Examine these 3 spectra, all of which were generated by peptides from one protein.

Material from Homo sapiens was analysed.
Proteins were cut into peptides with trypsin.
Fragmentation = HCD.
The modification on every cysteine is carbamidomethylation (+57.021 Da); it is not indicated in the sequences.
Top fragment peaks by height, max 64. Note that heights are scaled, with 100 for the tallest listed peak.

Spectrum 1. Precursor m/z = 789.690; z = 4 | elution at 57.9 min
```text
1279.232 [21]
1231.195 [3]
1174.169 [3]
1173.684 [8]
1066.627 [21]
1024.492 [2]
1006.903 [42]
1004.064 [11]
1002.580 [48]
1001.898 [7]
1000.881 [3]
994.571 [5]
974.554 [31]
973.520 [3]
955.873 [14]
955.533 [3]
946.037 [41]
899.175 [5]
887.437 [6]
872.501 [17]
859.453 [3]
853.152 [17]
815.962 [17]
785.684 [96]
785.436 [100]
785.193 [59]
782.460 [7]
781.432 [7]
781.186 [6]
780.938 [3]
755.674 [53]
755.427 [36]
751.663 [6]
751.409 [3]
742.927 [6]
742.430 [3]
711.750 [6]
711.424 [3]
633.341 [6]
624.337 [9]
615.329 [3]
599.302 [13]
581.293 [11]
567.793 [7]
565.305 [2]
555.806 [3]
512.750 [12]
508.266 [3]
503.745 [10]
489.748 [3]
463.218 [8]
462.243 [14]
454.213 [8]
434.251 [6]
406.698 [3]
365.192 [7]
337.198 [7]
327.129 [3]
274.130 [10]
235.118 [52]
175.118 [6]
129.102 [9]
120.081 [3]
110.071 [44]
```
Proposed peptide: HPGGLHPDNVKLFLFQLLRGLSYIHQR
Confidence in the match: 99%
Marked peaks: {"y1+": 175.118, "y8+": 973.520, "y9++": 565.305, "y12++": 742.430, "y13++": 815.962, "y14++": 872.501, "y15++": 946.037, "y16++": 1002.580, "y17++": 1066.627, "y17+++": 711.424, "y19+++": 782.460, "y21++": 1279.232, "y21+++": 853.152, "y24+++": 955.533, "y25+++": 974.554, "y26+++": 1006.903, "y26++++": 755.427, "b2+": 235.118, "b5+": 462.243, "b6+": 599.302, "b9++": 463.218, "b10+": 1024.492, "b10++": 512.750, "b12++": 633.341, "b3-H2O+": 274.130, "b6-H2O+": 581.293, "b9-H2O++": 454.213, "b10-H2O++": 503.745, "b11-H2O++": 567.793, "b12-H2O++": 624.337, "a5+": 434.251, "parent-H2O++++": 785.193, "parent-NH3++++": 785.436, "int. PDN": 327.129, "int. GGLH": 365.192, "imm H": 110.071, "imm F": 120.081, "y12++ 13C": 742.927, "y26++++ 13C": 755.674, "parent-NH3++++ 13C": 785.684}

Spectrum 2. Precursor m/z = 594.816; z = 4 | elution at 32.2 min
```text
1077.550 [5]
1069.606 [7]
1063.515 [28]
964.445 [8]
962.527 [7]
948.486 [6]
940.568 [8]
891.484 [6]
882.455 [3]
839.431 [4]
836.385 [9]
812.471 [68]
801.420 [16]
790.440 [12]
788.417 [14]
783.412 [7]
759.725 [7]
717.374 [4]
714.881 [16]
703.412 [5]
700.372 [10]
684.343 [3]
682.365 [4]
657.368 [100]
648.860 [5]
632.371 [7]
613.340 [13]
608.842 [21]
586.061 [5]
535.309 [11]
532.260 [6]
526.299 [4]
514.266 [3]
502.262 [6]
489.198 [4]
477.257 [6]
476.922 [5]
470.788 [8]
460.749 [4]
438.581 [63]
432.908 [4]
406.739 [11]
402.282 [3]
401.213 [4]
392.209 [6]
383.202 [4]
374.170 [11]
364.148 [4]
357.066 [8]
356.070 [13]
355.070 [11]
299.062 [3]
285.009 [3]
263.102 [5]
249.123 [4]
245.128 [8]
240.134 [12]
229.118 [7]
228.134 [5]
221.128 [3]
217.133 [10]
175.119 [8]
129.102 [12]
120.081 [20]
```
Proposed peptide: VQRTQSTFDPFEKPANQVKR
Confidence in the match: 99%
Marked peaks: {"y1+": 175.119, "y3+": 402.282, "y7+": 812.471, "y7++": 406.739, "y8+": 940.568, "y8++": 470.788, "y9+": 1069.606, "y9++": 535.309, "y10++": 608.842, "y11++": 657.368, "y11+++": 438.581, "y12++": 714.881, "y12+++": 476.922, "y13++": 788.417, "y15++": 882.455, "y19+++": 759.725, "b2+": 228.134, "b5+": 613.340, "b6+": 700.372, "b7+": 801.420, "b7++": 401.213, "b8+": 948.486, "b9+": 1063.515, "b9++": 532.260, "y9-H2O++": 526.299, "y11-NH3++": 648.860, "b6-H2O+": 682.365, "b7-H2O+": 783.412, "b7-H2O++": 392.209, "int. PF-CO": 217.133, "int. TF-CO": 221.128, "int. PF": 245.128, "int. TF": 249.123, "int. FD": 263.102, "int. TFD": 364.148, "int. PFE": 374.170, "int. DPFE": 489.198, "int. PFEK": 502.262, "imm F": 120.081, "y12+++ 13C": 477.257}

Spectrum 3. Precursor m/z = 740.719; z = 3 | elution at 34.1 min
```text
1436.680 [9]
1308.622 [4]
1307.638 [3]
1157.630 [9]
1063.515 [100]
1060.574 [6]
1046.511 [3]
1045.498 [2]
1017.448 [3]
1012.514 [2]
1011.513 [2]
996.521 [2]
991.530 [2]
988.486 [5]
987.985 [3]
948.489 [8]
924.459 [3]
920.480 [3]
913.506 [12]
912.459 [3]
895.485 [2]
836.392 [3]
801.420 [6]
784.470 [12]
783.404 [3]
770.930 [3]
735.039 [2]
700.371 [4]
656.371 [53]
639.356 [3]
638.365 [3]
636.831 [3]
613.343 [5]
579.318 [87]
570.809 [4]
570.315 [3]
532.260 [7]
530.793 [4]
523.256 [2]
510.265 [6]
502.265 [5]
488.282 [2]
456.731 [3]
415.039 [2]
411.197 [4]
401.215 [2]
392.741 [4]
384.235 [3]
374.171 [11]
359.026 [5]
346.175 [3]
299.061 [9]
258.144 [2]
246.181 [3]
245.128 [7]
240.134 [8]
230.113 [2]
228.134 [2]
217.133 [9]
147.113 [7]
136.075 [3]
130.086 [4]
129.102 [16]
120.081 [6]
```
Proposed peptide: VQRTQSTFDPFEKPANQVK
Confidence in the match: 99%
Marked peaks: {"y1+": 147.113, "y2+": 246.181, "y4+": 488.282, "y6+": 656.371, "y7+": 784.470, "y7++": 392.741, "y8+": 913.506, "y9+": 1060.574, "y9++": 530.793, "y10+": 1157.630, "y10++": 579.318, "y11++": 636.831, "b2+": 228.134, "b3+": 384.235, "b5+": 613.343, "b6+": 700.371, "b7+": 801.420, "b7++": 401.215, "b8+": 948.489, "b9+": 1063.515, "b9++": 532.260, "b11+": 1307.638, "b12+": 1436.680, "b17++": 987.985, "y1-H2O+": 129.102, "y1-NH3+": 130.086, "y10-H2O++": 570.315, "y10-NH3++": 570.809, "b7-H2O+": 783.404, "b9-H2O+": 1045.498, "b9-H2O++": 523.256, "parent-NH3+++": 735.039, "int. PF-CO": 217.133, "int. TQ": 230.113, "int. EK-H2O": 240.134, "int. PF": 245.128, "int. EK": 258.144, "int. PFE": 374.171, "int. PANQ": 411.197, "int. PFEK": 502.265, "int. PANQV": 510.265, "imm F": 120.081, "b17++ 13C": 988.486, "b9-H2O+ 13C": 1046.511}

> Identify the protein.
Cyclin-dependent kinase 14 (CDK14, O94921).

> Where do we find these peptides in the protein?
VQRTQSTFDPFEKPANQVK (73-91), VQRTQSTFDPFEKPANQVKR (73-92), HPGGLHPDNVKLFLFQLLRGLSYIHQR (224-250).

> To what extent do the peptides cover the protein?
Sequence coverage is 10% (47 of 469 residues).